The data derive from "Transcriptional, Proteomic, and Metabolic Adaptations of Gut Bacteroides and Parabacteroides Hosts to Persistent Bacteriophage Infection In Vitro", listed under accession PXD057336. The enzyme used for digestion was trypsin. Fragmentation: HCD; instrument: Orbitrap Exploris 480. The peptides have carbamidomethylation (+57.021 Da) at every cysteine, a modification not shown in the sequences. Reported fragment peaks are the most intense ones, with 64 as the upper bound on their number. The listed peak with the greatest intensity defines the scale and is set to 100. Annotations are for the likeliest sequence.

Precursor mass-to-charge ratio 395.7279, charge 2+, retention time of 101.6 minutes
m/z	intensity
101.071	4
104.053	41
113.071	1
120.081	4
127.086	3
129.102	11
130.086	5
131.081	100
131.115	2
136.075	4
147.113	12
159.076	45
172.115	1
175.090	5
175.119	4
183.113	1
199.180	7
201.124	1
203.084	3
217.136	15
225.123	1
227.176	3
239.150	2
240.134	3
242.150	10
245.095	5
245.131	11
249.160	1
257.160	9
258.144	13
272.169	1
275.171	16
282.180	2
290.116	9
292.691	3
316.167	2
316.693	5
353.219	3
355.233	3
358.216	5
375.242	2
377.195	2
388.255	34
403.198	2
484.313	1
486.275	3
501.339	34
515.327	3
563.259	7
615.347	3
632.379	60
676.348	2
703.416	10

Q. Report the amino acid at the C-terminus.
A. The residue is lysine (K).

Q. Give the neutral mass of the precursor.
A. Take the m/z, subtract 1.00728, multiply what remains by 2, and you get 789.441 Da.

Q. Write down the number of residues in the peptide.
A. 7 residues.

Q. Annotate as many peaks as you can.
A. [(147.113, "y(1) +K"), (275.171, "y(2) +Q"), (388.255, "y(3) +L"), (501.339, "y(4) +I"), (632.379, "y(5) +M"), (316.693, "y(5)++"), (703.416, "y(6) +A"), (159.076, "b(2) +SA"), (290.116, "b(3) +M"), (403.198, "b(4) +I"), (129.102, "y(1)-H2O"), (130.086, "y(1)-NH3"), (257.160, "y(2)-H2O"), (258.144, "y(2)-NH3"), (484.313, "y(4)-NH3"), (615.347, "y(5)-NH3"), (131.081, "a(2)"), (175.090, "internal AM-CO"), (199.180, "internal IL-CO"), (203.084, "internal AM"), (217.136, "internal MI-CO"), (227.176, "internal IL"), (242.150, "internal LQ"), (245.131, "internal MI"), (316.167, "internal AMI"), (355.233, "internal ILQ"), (358.216, "internal MIL"), (486.275, "internal MILQ"), (101.071, "imm(Q)"), (104.053, "imm(M)")]

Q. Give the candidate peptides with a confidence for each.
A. SAMILQK
Confidence: confident

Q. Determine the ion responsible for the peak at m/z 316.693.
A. The ion observed at m/z 316.693 is y(5)++. It represents the last 5 residues (MILQK), charge 2+.

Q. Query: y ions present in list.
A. y1, y2, y3, y4, y5 and y6.

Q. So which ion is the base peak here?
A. The peak at m/z 131.081 comes from a(2), that is, the first 2 residues (SA), charge 1+, minus CO.

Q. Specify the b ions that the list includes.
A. b2, b3 and b4.